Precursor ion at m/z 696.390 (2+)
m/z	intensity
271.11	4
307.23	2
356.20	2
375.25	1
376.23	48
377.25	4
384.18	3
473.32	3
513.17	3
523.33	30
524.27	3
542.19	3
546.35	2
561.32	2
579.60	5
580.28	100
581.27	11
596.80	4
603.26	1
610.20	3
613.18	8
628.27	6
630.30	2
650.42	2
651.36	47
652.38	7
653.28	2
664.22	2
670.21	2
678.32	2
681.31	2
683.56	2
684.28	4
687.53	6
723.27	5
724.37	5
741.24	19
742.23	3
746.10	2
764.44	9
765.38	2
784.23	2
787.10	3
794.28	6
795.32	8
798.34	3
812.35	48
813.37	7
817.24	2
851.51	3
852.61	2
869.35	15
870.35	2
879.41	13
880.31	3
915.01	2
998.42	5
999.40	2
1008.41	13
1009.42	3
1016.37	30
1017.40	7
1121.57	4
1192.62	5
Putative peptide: AQALEDLAGFK[TMT6plex]
Estimated confidence: 0.50
Alternatives: AQAIEDLAGFK[TMT6plex] - 0.50
Measured neutral mass: 1390.765 Da
What each peak is, assuming the first: 376.23 = y1, 523.33 = y2, 580.28 = y3, 651.36 = y4, 764.44 = y5, 879.41 = y6, 1008.41 = y7, 1121.57 = y8, 1192.62 = y9, 596.80 = y9(2+), 271.11 = b3, 384.18 = b4, 513.17 = b5, 628.27 = b6, 741.24 = b7, 812.35 = b8, 869.35 = b9, 1016.37 = b10, 610.20 = b6-H2O, 723.27 = b7-H2O, 794.28 = b8-H2O, 795.32 = b8-NH3, 851.51 = b9-H2O, 998.42 = b10-H2O, 377.25 = y1+i, 524.27 = y2+i, 581.27 = y3+i, 652.38 = y4+i, 742.23 = b7+i, 765.38 = y5+i, 813.37 = b8+i, 852.61 = b9-H2O+i, 870.35 = b9+i, 880.31 = y6+i, 1009.42 = y7+i, 1017.40 = b10+i

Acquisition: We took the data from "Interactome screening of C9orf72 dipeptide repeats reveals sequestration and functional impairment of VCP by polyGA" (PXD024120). Organism of origin: Homo sapiens. Experimental condition: strain: HEK293T; material: cells; extract: streptavidin pull-down of biotinylated proteins; mixed conditions: BioID2 alone, BioID2-polyGP, -polyGA, -polyPA, -polyGR, -polyPR, pools. Proteins were digested with trypsin. Setup: Orbitrap Fusion Lumos, CID. Low-resolution MS/MS; allow 0.5 m/z on fragment masses.